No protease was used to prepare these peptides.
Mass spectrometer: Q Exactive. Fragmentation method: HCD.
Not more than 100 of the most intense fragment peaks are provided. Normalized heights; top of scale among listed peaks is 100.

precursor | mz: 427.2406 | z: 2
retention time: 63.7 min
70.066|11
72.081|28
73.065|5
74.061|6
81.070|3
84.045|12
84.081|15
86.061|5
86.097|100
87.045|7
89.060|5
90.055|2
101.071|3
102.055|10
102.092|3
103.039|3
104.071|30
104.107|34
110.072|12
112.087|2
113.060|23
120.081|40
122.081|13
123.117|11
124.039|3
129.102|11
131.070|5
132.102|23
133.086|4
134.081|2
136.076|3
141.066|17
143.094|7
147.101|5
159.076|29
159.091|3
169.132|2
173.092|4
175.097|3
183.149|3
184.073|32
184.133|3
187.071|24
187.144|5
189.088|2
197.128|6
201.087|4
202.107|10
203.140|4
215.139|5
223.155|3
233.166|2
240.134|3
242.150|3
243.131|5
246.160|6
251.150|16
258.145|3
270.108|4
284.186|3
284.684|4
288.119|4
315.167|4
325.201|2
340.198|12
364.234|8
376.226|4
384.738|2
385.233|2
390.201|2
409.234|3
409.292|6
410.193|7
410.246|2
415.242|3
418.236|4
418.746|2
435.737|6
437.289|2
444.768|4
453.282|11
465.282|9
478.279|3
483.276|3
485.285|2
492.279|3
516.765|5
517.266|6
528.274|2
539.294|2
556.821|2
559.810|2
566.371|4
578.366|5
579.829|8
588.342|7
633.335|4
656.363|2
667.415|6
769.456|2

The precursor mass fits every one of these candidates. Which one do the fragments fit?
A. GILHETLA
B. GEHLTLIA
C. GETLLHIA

(C)

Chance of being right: 95%
Peak annotations: 86.097 -> imm. L/I | 159.076 -> a2 | 187.071 -> b2 | 340.198 -> y3 | 84.045 -> imm. E-H2O | 110.072 -> imm. H | 453.282 -> y4 | 102.055 -> imm. E | 465.282 -> int TLLH | 364.234 -> int LLH | 74.061 -> imm. T | 667.415 -> y6 | 203.140 -> y2 | 288.119 -> b3 | 566.371 -> y5 | 633.335 -> b6-H2O | 270.108 -> b3-H2O | 418.236 -> precursor-H2O^2+ | 90.055 -> y1 | 325.201 -> y6-H2O^2+